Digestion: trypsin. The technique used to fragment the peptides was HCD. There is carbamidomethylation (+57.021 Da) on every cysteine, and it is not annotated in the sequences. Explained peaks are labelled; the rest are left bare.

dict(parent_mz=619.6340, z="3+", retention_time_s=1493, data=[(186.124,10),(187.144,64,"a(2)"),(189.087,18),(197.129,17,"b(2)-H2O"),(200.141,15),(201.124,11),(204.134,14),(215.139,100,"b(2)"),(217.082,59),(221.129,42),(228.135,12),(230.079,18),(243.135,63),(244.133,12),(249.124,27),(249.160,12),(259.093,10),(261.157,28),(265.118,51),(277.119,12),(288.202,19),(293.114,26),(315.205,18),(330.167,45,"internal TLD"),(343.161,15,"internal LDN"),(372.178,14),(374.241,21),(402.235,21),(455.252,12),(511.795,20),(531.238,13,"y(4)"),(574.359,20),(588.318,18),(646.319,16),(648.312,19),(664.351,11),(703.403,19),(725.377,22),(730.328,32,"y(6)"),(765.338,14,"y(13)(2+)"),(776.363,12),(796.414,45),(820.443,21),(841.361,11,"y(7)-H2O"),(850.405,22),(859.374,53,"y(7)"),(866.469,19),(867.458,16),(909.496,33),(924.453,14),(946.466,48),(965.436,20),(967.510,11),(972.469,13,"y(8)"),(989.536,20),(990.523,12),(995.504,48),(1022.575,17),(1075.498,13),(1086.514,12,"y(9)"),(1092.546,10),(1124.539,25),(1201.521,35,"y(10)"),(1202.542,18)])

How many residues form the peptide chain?
Its length is 16 residues.

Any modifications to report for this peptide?
Negative.

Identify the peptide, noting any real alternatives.
ITLDNVDNIEAQSCHK (0.99)

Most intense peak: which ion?
Peak at m/z 215.139, assigned b(2): the first 2 residues (IT), charge 1+.

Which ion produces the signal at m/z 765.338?
m/z 765.338: y(13)(2+), the last 13 residues (DNVDNIEAQSCHK), charge 2+.